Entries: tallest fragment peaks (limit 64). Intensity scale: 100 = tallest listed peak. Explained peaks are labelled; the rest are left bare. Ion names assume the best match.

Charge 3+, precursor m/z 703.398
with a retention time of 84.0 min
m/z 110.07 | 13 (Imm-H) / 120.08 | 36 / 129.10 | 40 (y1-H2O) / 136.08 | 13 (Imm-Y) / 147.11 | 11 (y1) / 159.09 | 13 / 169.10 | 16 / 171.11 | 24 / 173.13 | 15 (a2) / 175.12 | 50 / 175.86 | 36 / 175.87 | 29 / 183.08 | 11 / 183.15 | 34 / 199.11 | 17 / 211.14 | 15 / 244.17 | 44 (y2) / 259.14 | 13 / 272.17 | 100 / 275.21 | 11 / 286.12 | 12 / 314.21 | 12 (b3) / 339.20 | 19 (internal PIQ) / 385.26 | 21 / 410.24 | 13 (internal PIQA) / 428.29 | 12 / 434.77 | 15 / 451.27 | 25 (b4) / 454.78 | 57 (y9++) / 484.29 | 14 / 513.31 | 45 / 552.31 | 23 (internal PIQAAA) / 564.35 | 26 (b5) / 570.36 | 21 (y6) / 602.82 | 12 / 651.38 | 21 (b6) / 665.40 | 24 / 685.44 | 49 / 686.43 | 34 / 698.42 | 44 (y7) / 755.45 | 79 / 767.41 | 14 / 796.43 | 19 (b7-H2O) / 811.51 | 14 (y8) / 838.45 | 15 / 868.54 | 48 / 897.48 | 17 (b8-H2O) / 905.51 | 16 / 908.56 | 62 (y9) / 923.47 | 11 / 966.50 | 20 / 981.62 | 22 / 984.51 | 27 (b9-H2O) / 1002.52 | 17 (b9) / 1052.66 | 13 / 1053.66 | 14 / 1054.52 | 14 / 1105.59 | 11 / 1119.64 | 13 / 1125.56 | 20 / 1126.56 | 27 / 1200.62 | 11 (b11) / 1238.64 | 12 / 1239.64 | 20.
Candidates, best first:
  SLLHLSYTSPTPIQAAALPK (0.99)
PTMs: none
Molecular formula: C97H158N24O28
Theoretical neutral mass: 2107.1677 Da
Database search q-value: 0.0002
Protein match: ATP-dependent RNA helicase (A0A0F7SUE1)
Residues: 225-244
Taxon: Phaffia rhodozyma
Stretches of unproven order: S1-L3, Y7-S9, P10-T11, A15-L18

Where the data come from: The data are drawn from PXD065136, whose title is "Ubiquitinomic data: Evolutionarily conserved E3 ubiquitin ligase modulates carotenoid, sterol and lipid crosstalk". Derived from Phaffia rhodozyma. The sample: strain: CBS 6938; genotype: wild type; material: cells; time: 12 h culture; extract: K-ε-GG ubiquitin remnant peptide enrichment. Enzyme: trypsin. Fragmentation by HCD; spectra measured on Q Exactive HF-X.